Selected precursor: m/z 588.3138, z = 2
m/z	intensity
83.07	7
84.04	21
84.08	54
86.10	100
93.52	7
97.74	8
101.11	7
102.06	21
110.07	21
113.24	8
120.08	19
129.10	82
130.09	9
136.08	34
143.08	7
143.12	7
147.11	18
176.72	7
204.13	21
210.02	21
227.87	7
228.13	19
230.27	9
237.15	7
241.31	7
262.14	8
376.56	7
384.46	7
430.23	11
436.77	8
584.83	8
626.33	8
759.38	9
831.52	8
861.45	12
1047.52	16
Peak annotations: y1 +K at 147.11, y2 +G at 204.13, y4 +PE at 430.23, y8 at 861.45, y9 +W at 1047.52, y1-H2O at 129.10, y1-NH3 at 130.09, a1 at 101.11, imm. E-H2O at 84.04, imm. K-NH3 at 84.08, imm. L/I at 86.10, imm. E at 102.06, imm. F at 120.08
Best candidate: KWGFINPEGK
Confidence in the match: 99%
Chemical formula: C56H82N14O14
Calculated monoisotopic mass: 1174.6135 Da
Precursor mass error: -0.4 ppm
Explained intensity: 62%
Backbone bonds with an ion: 5 of 9
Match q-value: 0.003
Protein match: WG containing repeat-containing protein (SAMN05444388_101841, A0A1M5HFM2)
Position in protein: 267-276
Observed mass: 1174.613 Da
Order taken from the database: G3-N6, P7-E8

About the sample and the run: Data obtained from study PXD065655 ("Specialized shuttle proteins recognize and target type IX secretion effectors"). Sample organism: Flavobacterium johnsoniae. The study asks which PorP/SprF-like shuttle proteins recognize Type B C-terminal domains (CTDs) of type IX secretion substrates in Flavobacterium johnsoniae. Strains producing sfGFP fused to various CTDs, or periplasmic sfGFP as a control, were cross-linked and anti-GFP pull-downs were analysed by label-free quantitative proteomics, with three biological replicates each injected three times. The peptides result from digestion with trypsin. Mass spectrometer: Q Exactive Plus. The software merged each recognised isotope cluster into one peak at charge 1.